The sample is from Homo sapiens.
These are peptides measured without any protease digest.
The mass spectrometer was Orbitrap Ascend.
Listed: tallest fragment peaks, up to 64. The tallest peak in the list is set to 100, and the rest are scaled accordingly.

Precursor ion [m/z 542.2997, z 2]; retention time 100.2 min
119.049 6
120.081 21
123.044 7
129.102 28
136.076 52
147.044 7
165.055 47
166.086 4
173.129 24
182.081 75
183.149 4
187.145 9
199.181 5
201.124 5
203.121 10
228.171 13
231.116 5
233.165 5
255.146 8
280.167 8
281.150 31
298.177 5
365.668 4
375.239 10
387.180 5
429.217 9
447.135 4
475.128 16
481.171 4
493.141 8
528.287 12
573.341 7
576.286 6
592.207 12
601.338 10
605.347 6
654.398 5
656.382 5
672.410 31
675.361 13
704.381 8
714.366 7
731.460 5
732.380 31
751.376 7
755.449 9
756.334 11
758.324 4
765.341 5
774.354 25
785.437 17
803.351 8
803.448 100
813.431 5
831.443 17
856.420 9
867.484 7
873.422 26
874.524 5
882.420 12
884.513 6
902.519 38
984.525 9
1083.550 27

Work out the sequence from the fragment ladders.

The precursor appears at m/z 542.2997 with charge 2+; its neutral mass is 1082.585 Da.

With water plus a proton (19.018) as the starting point, the y ladder from the C-terminus reads:
y1 182.081: +163.063 = Y
y2 281.150: +99.069 = V
y ion 856.420: +575.270 = a stretch that the mass alone does not identify
y ion 984.525: +128.105 = K
Last y ion to whole peptide (MH+): 99.07 = V

b fragments, read from the N-terminus, starting with one proton (1.007):
b2 228.171: +227.164 = a gap, perhaps K + V
b3 375.239: +147.068 = F
b ion 672.410: +297.171 = a stretch that the mass alone does not identify
b ion 803.448: +131.038 = M
b ion 902.519: +99.071 = V
Final b -> MH+ less water: 163.06 = Y

These steps get as far as VKF[gap 297.171]MVY, leaving the gaps open.

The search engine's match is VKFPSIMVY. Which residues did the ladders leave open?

Gap 297.171 -> PSI (297.169)
Its calculated mass is 1082.583 Da, and the precursor gives 1082.585.

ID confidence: very strong
Fragment matches:
imm(F): 120.081
imm(Y): 136.076
int(SI-CO): 173.129
y1+: 182.081
int(SI): 201.124
int(MV-CO): 203.121
b2+: 228.171
int(MV): 231.116
b5++: 280.167
y2+: 281.150
int(PSI): 298.177
b3+: 375.239
int(PSIM): 429.217
int(PSIMV): 528.287
b6-H2O+: 654.398
b6+: 672.410
b7-H2O+: 785.437
b7+: 803.448
y7+: 856.420
a8+: 874.524
b8-H2O+: 884.513
b8+: 902.519
y8+: 984.525